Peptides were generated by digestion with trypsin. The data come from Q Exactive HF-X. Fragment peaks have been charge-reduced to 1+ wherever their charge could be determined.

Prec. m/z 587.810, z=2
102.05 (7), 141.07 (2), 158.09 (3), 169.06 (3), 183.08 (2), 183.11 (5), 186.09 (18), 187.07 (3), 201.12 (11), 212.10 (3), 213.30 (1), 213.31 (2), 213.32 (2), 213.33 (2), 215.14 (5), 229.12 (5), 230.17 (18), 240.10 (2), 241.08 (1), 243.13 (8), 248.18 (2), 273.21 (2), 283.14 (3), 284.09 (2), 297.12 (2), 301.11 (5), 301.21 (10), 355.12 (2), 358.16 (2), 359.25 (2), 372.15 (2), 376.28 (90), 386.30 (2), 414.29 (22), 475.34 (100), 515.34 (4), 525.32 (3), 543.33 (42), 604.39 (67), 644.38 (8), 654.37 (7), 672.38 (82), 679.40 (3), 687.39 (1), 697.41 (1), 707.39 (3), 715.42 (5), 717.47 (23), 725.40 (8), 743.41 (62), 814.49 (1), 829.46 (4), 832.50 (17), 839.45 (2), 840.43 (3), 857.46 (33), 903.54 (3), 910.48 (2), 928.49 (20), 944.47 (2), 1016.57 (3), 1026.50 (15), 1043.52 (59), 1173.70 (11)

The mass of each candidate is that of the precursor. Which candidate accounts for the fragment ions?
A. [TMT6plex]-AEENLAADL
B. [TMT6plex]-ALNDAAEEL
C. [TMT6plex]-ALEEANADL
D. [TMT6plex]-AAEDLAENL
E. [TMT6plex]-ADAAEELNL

C ([TMT6plex]-ALEEANADL). Matched fragment ions of the b and y series: 4 for A, 3 for B, 8 for C, 2 for D and 2 for E.

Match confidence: 99%
Peak labels:
* 301.21 = b1
* 414.29 = b2
* 543.33 = b3
* 672.38 = b4
* 743.41 = b5
* 857.46 = b6
* 928.49 = b7
* 1043.52 = b8
* 229.12 = y2-18
* 525.32 = b3-18
* 654.37 = b4-18
* 725.40 = b5-18
* 839.45 = b6-18
* 840.43 = b6-17
* 910.48 = b7-18
* 1026.50 = b8-17
* 273.21 = a1
* 386.30 = a2
* 515.34 = a3
* 644.38 = a4
* 715.42 = a5
* 829.46 = a6
* 158.09 = internal AN-28
* 186.09 = internal AN
* 187.07 = internal AD
* 215.14 = internal LE-28
* 243.13 = internal LE
* 301.11 = internal NAD
* 372.15 = internal ANAD
* 102.05 = imm. E
* 230.17 = whole tag